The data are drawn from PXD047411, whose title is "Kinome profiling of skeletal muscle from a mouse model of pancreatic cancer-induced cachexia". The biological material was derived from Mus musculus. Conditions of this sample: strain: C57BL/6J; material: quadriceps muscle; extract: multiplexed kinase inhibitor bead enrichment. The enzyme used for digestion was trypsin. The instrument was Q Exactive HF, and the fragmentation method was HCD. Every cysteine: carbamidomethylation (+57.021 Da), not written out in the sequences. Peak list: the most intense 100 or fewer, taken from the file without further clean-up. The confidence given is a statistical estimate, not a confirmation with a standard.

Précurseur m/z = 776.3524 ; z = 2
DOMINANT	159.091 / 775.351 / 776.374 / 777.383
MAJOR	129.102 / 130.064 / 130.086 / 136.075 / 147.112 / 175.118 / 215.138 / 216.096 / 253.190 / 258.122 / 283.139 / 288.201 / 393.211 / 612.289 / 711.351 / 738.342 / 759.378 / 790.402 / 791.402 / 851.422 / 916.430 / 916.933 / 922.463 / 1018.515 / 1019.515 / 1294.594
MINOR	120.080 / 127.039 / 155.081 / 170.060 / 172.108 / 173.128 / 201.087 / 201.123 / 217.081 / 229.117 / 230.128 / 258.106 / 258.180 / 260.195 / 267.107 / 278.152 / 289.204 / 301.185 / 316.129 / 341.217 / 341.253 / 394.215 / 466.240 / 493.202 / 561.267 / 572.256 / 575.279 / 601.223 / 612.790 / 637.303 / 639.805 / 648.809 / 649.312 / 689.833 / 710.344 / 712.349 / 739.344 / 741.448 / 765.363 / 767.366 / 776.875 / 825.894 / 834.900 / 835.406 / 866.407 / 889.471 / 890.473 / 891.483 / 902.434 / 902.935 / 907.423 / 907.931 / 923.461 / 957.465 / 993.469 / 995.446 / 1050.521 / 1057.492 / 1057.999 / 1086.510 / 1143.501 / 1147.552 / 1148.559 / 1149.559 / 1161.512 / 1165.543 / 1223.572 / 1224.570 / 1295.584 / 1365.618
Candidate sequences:
#1 WAEDQALYAEEAR, firm, 99%
Mods: none | Theoretical neutral mass: 1550.7001 Da | Intensity explained: 22% | Taxon: Mus musculus | Neutral mass: 1550.690 Da
Fragment ions: 136.075 is Y immonium, 159.091 is W immonium, 175.118 is y1, 230.128 is a2, 258.122 is b2, 575.279 is y5, 738.342 is y6, 739.344 is y6 isotope, 851.422 is y7, 922.463 is y8, 923.461 is y8 isotope, 1050.521 is y9, 1147.552 is y10-H2O, 1148.559 is y10-H2O isotope, 1149.559 is y10-H2O 2nd isotope, 1165.543 is y10, 1294.594 is y11, 1365.618 is y12